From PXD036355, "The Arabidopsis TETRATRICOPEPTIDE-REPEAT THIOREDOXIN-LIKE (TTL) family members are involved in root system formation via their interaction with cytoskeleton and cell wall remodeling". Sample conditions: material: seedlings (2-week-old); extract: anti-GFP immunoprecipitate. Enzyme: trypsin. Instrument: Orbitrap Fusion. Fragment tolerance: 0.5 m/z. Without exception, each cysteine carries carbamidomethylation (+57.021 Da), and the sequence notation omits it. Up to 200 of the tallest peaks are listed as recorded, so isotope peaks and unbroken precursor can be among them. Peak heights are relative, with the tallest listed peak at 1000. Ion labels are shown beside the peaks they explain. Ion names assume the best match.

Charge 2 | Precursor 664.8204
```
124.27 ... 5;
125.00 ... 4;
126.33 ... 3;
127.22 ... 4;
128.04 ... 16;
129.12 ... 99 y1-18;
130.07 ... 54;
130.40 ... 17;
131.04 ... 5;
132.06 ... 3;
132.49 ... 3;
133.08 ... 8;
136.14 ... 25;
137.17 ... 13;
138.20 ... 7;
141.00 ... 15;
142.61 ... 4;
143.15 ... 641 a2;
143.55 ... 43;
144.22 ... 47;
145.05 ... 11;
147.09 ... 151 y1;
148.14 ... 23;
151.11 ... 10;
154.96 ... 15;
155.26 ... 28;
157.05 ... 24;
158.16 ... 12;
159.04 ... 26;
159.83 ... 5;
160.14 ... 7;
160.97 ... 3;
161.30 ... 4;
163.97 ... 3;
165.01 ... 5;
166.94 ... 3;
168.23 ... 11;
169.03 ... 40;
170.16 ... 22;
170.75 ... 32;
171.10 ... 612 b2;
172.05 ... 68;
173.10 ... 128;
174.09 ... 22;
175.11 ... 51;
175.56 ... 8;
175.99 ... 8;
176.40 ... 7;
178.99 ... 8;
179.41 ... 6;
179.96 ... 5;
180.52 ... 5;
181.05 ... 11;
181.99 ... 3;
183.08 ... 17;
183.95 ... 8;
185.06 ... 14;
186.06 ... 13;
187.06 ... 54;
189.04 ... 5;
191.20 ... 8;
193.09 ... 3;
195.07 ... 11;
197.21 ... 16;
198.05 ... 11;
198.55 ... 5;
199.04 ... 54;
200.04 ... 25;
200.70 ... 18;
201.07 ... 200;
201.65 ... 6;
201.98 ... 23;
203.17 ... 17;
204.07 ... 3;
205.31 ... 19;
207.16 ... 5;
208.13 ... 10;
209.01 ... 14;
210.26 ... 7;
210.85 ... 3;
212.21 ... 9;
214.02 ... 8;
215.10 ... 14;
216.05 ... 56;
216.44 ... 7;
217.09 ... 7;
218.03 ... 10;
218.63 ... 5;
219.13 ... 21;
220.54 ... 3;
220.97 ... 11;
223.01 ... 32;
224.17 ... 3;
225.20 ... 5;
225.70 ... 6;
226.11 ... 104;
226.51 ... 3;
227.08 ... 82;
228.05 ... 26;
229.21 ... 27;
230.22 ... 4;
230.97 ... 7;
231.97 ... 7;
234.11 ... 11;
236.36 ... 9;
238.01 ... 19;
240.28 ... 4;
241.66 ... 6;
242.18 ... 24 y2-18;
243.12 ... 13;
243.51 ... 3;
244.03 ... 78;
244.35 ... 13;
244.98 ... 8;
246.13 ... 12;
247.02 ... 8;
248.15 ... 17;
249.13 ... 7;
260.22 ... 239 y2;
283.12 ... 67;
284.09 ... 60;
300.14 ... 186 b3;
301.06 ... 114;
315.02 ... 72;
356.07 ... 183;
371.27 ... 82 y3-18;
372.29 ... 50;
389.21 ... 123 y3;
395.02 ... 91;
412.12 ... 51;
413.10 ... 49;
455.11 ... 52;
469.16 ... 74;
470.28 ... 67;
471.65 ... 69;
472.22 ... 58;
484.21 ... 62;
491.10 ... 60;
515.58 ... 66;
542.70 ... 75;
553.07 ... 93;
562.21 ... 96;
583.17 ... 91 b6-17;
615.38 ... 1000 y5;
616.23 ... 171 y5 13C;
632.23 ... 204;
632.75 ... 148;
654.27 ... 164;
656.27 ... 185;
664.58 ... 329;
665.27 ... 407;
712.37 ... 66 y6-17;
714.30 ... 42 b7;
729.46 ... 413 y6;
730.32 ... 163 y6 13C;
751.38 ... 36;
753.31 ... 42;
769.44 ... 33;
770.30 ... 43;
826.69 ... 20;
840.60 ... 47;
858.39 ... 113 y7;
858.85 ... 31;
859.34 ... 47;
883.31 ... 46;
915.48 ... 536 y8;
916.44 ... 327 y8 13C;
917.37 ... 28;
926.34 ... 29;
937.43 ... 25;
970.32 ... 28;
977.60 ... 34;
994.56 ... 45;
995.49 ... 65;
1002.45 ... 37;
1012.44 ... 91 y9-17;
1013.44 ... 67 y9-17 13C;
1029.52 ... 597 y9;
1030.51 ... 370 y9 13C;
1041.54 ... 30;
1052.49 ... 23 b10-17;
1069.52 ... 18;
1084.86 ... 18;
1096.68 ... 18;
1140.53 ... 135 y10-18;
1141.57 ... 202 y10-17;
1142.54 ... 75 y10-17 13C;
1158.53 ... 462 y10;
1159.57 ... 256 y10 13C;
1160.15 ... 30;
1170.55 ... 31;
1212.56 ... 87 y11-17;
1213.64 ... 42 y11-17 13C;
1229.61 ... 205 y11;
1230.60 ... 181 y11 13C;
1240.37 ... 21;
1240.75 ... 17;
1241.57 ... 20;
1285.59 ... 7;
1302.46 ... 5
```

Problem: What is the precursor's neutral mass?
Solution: A neutral mass of 1327.626 Da follows from (m/z − 1.00728) × 2.

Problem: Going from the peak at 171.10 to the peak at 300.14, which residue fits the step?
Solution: The residue mass of glutamate (E) is 129.04, which matches the gap of 129.04.

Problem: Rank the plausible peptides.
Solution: VAENGENPEELK
Conf.: 0.99